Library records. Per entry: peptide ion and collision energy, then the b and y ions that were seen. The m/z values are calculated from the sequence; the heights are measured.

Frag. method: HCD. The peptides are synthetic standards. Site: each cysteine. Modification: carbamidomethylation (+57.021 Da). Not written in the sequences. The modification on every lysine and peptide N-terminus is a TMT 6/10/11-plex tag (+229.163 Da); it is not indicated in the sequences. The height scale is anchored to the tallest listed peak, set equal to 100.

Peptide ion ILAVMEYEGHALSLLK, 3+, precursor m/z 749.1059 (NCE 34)
689.476 [100] <y4>
802.560 [97] <y5>
873.597 [72] <y6>
686.860 [69] <b10++>
1235.654 [66] <b9>
886.527 [63] <b6>
376.276 [62] <y1>
722.379 [61] <b11++>
489.360 [57] <y2>
626.444 [37] <b4>
1178.633 [33] <b8>
602.444 [32] <y3>
527.375 [27] <b3>
757.484 [25] <b5>
778.921 [22] <b12++>
343.254 [21] <b1>
1049.590 [21] <b7>
456.338 [13] <b2>
505.832 [12] <y7++>
1067.677 [12] <y8>
534.342 [9] <y8++>
822.437 [9] <b13++>
1010.656 [6] <y7>
680.395 [5] <y10++>
598.864 [3] <y9++>
895.490 [3] <y14++>
935.521 [3] <b15++>
952.032 [3] <y15++>
1196.720 [3] <y9>
1359.783 [3] <y10>
810.437 [2] <y12++>
859.971 [2] <y13++>
878.979 [2] <b14++>

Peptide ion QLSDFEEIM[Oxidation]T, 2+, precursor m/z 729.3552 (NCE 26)
1078.525 [100] <b7>
267.101 [87] <y2>
1191.609 [64] <b8>
949.483 [33] <b6>
820.440 [24] <b5>
673.372 [23] <b4>
380.185 [17] <y3>
471.313 [7] <b2>
558.345 [6] <b3>
358.229 [5] <b1>
509.228 [1] <y4>

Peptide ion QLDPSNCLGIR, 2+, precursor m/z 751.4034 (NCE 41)
916.467 [100] <y8>
586.340 [66] <b3>
358.229 [43] <b1>
175.119 [37] <y1>
471.313 [13] <b2>
884.468 [7] <b6>
458.309 [6] <y4>
770.425 [6] <b5>
345.224 [5] <y3>
618.339 [4] <y5>
288.203 [3] <y2>
732.382 [3] <y6>
1044.498 [3] <b7>
683.393 [2] <b4>
1144.578 [2] <y10>
1214.604 [2] <b9>
819.414 [1] <y7>
1031.494 [1] <y9>

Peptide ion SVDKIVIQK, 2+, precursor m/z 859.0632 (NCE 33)
593.918 [100] <y6++>
376.276 [73] <y1>
504.334 [50] <y2>
531.298 [47] <b3>
617.418 [30] <y3>
716.487 [29] <y4>
1100.708 [26] <b6>
550.858 [25] <b6++>
1186.829 [21] <y6>
317.202 [20] <b1>
671.429 [20] <b8++>
1213.792 [20] <b7>
1001.640 [19] <b5>
607.400 [18] <b7++>
700.966 [18] <y8++>
888.555 [17] <b4>
416.271 [14] <b2>
829.571 [14] <y5>
1341.851 [14] <b8>
651.431 [12] <y7++>

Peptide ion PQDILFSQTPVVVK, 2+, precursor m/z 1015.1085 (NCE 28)
570.308 [100] <b3>
376.276 [98] <y1>
770.534 [63] <y5>
475.344 [53] <y2>
796.477 [43] <b5>
683.393 [42] <b4>
943.545 [34] <b6>
574.413 [33] <y3>
1259.683 [23] <b9>
1086.672 [20] <y8>
871.581 [19] <y6>
1233.740 [15] <y9>
455.282 [14] <b2>
1030.577 [14] <b7>
1459.909 [12] <y11>
1158.636 [11] <b8>
1346.824 [10] <y10>
999.640 [9] <y7>
1455.804 [5] <b11>
1554.873 [5] <b12>
1653.941 [5] <b13>
673.481 [1] <y4>

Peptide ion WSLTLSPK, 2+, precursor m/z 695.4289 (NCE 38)
473.328 [100] <y2>
560.361 [41] <y3>
717.413 [35] <b4>
416.250 [33] <b1>
917.529 [33] <b6>
503.282 [31] <b2>
673.445 [24] <y4>
616.366 [22] <b3>
774.492 [22] <y5>
830.497 [22] <b5>
974.608 [22] <y7>
376.276 [17] <y1>
887.576 [11] <y6>

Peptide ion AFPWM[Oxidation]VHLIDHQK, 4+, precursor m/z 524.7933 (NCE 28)
376.276 [100] <y1>
448.276 [92] <b2>
560.327 [92] <y7++>
609.861 [83] <y8++>
728.386 [67] <b10++>
504.334 [58] <y2>
321.200 [50] <y3++>
491.798 [42] <y6++>
574.299 [42] <b12+++>
683.379 [42] <y9++>
531.613 [33] <b11+++>
731.408 [33] <b4>
252.671 [25] <y2++>
373.887 [25] <y7+++>
796.916 [25] <b11++>
406.910 [17] <y8+++>
435.256 [17] <y5++>
557.789 [17] <b7++>
614.331 [17] <b8++>
378.714 [8] <y4++>
878.443 [8] <b5>
977.512 [8] <b6>

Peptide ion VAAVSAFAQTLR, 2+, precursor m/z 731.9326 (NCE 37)
329.239 [100] <b1>
1134.627 [100] <y11>
471.313 [73] <b3>
400.276 [67] <b2>
175.119 [64] <y1>
728.450 [62] <b6>
893.484 [50] <y8>
570.381 [44] <b4>
1063.589 [38] <y10>
875.519 [36] <b7>
657.413 [32] <b5>
992.552 [31] <y9>
946.556 [29] <b8>
806.452 [13] <y7>
588.346 [12] <y5>
735.415 [11] <y6>
288.203 [10] <y2>
1074.615 [10] <b9>
389.251 [7] <y3>
517.309 [6] <y4>
1175.662 [5] <b10>

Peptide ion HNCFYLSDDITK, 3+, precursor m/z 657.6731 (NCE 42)
321.155 [100] <b3++>
477.323 [87] <y2>
376.276 [60] <y1>
641.303 [37] <b3>
788.371 [33] <b4>
367.229 [26] <b1>
481.272 [25] <b2>
590.407 [25] <y3>
394.689 [24] <b4++>
907.493 [17] <y6>
241.140 [14] <b2++>
705.434 [14] <y4>
951.434 [13] <b5>
820.461 [10] <y5>
476.221 [5] <b5++>
1020.577 [4] <y7>

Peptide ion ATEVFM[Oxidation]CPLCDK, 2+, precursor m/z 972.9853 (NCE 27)
376.276 [100] <y1>
630.366 [52] <b4>
861.470 [48] <y5>
531.298 [42] <b3>
777.434 [32] <b5>
1021.501 [29] <y6>
301.207 [25] <b1>
924.470 [20] <b6>
651.333 [16] <y3>
1315.605 [16] <y8>
491.303 [15] <y2>
1084.500 [15] <b7>
1168.536 [13] <y7>
1569.695 [12] <b11>
402.255 [11] <b2>
1414.673 [6] <y9>
1294.637 [4] <b9>
658.306 [3] <y8++>
822.885 [3] <y11++>
1644.763 [3] <y11>

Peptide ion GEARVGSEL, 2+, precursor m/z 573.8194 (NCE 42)
416.234 [100] <b2>
731.405 [96] <y7>
322.190 [80] <b4++>
487.271 [57] <b3>
508.272 [57] <b8++>
132.102 [30] <y1>
287.192 [24] <b1>
443.751 [20] <b7++>
400.235 [15] <b6++>
860.447 [15] <y8>
660.367 [9] <y6>
261.145 [7] <y2>
348.177 [7] <y3>
371.724 [2] <b5++>

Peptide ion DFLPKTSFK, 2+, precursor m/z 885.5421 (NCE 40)
492.266 [100] <b2>
345.197 [95] <b1>
1165.734 [65] <y6>
605.350 [62] <b3>
583.371 [48] <y6++>
376.276 [32] <y1>
711.424 [24] <y4>
610.376 [21] <y3>
523.344 [13] <y2>
713.447 [11] <y8++>
1059.660 [9] <b5>
1068.682 [7] <y5>
639.913 [6] <y7++>
702.402 [5] <b4>
1160.708 [5] <b6>
1247.740 [4] <b7>
1278.819 [4] <y7>
1425.887 [4] <y8>
1394.808 [3] <b8>
530.334 [2] <b5++>
534.845 [2] <y5++>
624.374 [2] <b7++>

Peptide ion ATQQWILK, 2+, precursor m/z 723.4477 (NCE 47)
301.207 [100] <b1>
376.276 [78] <y1>
658.372 [65] <b4>
402.255 [58] <b2>
530.314 [56] <b3>
489.360 [53] <y2>
844.451 [18] <b5>
602.444 [16] <y3>
788.523 [7] <y4>
957.536 [5] <b6>
916.582 [1] <y5>